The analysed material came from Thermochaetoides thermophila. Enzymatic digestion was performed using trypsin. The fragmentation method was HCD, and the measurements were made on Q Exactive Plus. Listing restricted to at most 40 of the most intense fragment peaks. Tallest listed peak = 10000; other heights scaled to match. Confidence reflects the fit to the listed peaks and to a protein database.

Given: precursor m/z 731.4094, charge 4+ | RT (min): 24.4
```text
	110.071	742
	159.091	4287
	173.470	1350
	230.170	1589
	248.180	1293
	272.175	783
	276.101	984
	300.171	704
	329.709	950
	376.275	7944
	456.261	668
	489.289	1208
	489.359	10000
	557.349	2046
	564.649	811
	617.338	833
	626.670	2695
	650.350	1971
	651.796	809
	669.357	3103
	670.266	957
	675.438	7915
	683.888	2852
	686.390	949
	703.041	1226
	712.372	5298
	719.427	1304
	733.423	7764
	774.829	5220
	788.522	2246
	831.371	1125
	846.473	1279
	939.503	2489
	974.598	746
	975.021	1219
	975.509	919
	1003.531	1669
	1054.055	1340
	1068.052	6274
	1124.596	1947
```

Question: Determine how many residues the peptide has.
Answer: 20 residues in total.

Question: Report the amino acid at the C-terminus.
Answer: Lysine, symbol K.

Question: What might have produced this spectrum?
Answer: [TMT6plex]-IVDEHGK[TMT6plex]EVPEGEAGELWLK[TMT6plex] (secure, 99%)

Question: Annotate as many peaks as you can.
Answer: {"376.275": "y1+", "489.359": "y2+", "675.438": "y3+", "788.522": "y4+", "557.349": "b3+", "686.390": "b4+", "683.888": "b8++", "456.261": "b8+++", "733.423": "b9++", "489.289": "b9+++", "846.473": "b11++", "564.649": "b11+++", "939.503": "b13++", "626.670": "b13+++", "975.021": "b14++", "650.350": "b14+++", "1003.531": "b15++", "669.357": "b15+++", "1068.052": "b16++", "712.372": "b16+++", "1124.596": "b17++", "329.709": "y3-NH3++", "272.175": "internal-LW-CO", "300.171": "internal-LW", "110.071": "imm H", "159.091": "imm W", "230.170": "intact tag"}

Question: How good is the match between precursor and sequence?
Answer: Computed m/z 731.4100, giving -0.8 ppm error.

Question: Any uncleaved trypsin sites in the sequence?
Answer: Total missed: 1 (after K7).